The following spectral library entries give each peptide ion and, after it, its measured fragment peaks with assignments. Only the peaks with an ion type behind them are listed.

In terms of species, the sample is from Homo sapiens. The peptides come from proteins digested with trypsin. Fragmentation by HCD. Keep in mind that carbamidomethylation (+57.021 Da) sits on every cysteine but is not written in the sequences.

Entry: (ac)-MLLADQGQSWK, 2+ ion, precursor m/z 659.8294
129.10	37	y1-H2O
130.09	14	y1-NH3
147.11	24	y1
159.09	18	imm. W
174.06	19	b1
259.15	100	a2
287.14	74	b2
333.19	7	y2
372.23	23	a3
400.23	15	b3
420.22	21	y3
471.27	6	b4
605.30	18	y5
716.34	7	y6-NH3
733.36	16	y6
848.39	30	y7
919.42	78	y8
1032.51	56	y9
Certainty: 0.99

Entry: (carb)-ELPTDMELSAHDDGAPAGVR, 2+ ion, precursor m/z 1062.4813
173.06	51	b1
175.12	35	y1
199.11	11	int PT
286.14	19	b2
296.12	26	int PTD-H2O
314.13	91	int PTD
376.12	10	int DME
427.22	13	int LPTD
445.17	24	int PTDM
497.74	10	y10^2
499.30	60	y5
574.22	60	int PTDME
627.36	100	y7
633.32	14	y13^2
687.30	27	int PTDMEL
742.38	54	y8
763.36	17	y15^2
820.87	11	y16^2
857.41	49	y9
910.91	13	y18-H2O^2
919.92	63	y18^2
976.46	13	y19^2
994.47	73	y10
1065.51	50	y11
1152.54	99	y12
1265.62	54	y13
1394.66	37	y14
1525.70	22	y15
1640.73	14	y16
1741.78	16	y17
1838.83	22	y18
Certainty: 0.90

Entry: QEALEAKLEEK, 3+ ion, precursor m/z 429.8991
102.06	26	imm. E
129.10	100	y1-H2O
130.09	22	y1-NH3
147.11	30	y1
157.13	33	int AL-CO
185.13	22	int AL
200.14	21	int AK
240.10	13	b2-H2O
241.08	24	b2-NH3
243.13	20	int LE
258.15	24	y2-H2O
276.16	32	y2
311.13	18	b3-H2O
359.21	40	y6^2
387.19	14	y3-H2O
405.20	13	y3
414.73	45	y7-H2O^2
423.73	13	y7^2
423.90	37	precursor-H2O^3
424.23	61	precursor-NH3^3
480.28	29	y8^2
515.79	36	y9^2
518.28	35	y4
553.26	22	b5-H2O
571.31	20	y10-H2O^2
624.29	16	b6-H2O
646.38	17	y5
717.42	31	y6
846.47	27	y7
Certainty: 0.99

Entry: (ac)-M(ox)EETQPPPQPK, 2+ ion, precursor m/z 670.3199
162.06	2	a1
190.05	34	b1
226.16	2	y2-H2O
230.12	3	int TQ
231.10	2	int ET
241.08	3	int EE-H2O
244.17	19	y2
255.10	3	b2-CH4SO
259.09	13	int EE
319.10	11	b2
342.13	11	int EET-H2O
360.14	6	int EET
420.15	2	a3
420.23	14	int QPPP
448.14	6	b3
469.28	10	y4
531.18	6	b4-H2O
549.19	6	b4
566.33	20	y5
659.24	4	b5-H2O
663.39	100	y6
774.42	10	y7-NH3
791.45	2	y7
1132.57	2	y10-H2O
1150.58	9	y10
Certainty: 0.99